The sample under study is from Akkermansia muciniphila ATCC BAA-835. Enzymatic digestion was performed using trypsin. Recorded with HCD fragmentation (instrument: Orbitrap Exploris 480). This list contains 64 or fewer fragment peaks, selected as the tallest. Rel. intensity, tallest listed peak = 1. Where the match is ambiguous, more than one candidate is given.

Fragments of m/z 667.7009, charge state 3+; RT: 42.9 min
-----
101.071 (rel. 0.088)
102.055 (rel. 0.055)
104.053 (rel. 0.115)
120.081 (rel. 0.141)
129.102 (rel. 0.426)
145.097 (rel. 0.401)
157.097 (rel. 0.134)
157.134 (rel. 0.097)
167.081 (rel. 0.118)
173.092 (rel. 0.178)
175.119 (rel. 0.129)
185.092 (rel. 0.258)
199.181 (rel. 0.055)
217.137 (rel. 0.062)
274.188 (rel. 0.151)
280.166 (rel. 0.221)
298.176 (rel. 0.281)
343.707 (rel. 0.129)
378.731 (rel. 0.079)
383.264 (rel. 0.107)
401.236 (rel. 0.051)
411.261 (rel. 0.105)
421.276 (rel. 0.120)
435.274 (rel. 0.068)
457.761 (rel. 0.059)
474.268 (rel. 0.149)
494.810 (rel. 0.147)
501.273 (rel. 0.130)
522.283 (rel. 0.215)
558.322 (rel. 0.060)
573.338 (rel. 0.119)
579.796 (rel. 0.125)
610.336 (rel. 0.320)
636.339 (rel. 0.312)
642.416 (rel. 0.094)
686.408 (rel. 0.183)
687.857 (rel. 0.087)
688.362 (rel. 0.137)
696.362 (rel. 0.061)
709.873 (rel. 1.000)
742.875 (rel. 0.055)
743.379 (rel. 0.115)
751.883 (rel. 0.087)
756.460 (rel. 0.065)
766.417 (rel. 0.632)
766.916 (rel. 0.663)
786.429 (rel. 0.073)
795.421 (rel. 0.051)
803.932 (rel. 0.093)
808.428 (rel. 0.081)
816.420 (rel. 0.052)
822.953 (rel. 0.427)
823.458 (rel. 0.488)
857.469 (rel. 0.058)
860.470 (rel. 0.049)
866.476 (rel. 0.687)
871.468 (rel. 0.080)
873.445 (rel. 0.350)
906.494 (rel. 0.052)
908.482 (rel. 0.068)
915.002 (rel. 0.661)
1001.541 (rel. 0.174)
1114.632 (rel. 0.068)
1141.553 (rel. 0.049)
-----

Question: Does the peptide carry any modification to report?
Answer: No, nothing to report.

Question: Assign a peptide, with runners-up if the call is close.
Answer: TAPSLIFIDEIDAVGRQR, high

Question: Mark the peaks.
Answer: y1+ +R (175.119); y6+ (686.408); y6++ (343.707); y8++ +ID (457.761); y9++ +E (522.283); y10++ +D (579.796); y11++ +I (636.339); y12++ +F (709.873); y13++ +I (766.417); y14++ +L (822.953); y15++ +S (866.476); y16++ +P (915.002); y16+++ (610.336); b2+ +TA (173.092); y10-NH3+ (1141.553); y15-H2O++ (857.469); y16-NH3++ (906.494); a2+ (145.097); internal VG-CO (129.102); internal VG (157.097); internal PS-H2O (167.081); internal PS (185.092); internal PSL-H2O (280.166); internal PSL (298.176); internal PSLI (411.261); imm. Q (101.071); imm. E (102.055); imm. F (120.081); y13++ isotope (766.916); y14++ isotope (823.458)